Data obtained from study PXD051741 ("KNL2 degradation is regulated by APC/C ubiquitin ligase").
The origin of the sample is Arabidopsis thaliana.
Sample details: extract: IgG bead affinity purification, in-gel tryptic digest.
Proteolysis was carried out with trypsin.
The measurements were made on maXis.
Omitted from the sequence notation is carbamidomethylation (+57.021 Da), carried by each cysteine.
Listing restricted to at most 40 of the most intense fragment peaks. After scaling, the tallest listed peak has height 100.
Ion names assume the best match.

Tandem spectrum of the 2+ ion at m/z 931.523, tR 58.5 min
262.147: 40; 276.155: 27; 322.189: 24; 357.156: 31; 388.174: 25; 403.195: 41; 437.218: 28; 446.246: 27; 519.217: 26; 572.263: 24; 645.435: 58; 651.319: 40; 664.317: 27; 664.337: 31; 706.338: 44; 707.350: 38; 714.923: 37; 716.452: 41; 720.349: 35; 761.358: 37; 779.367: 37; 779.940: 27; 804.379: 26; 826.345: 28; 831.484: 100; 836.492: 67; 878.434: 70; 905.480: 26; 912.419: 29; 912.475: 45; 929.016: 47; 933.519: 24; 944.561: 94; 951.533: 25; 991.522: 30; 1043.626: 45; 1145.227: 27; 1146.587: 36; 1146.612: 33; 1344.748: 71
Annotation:
322.189: y2
716.452: y6
831.484: y7
944.561: y8
1043.626: y9
1344.748: y12
720.349: b6
1146.612: b10
Hits:
* LYLQSDVVLDPLLAFR - high
PTMs: none
Calculated mass: 1861.0349 Da
Matched intensity: 28%
Bonds covered: 7 of 15
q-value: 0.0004
Order taken from the database: L1-Q4, S5-D6, P11-A14, F15-R16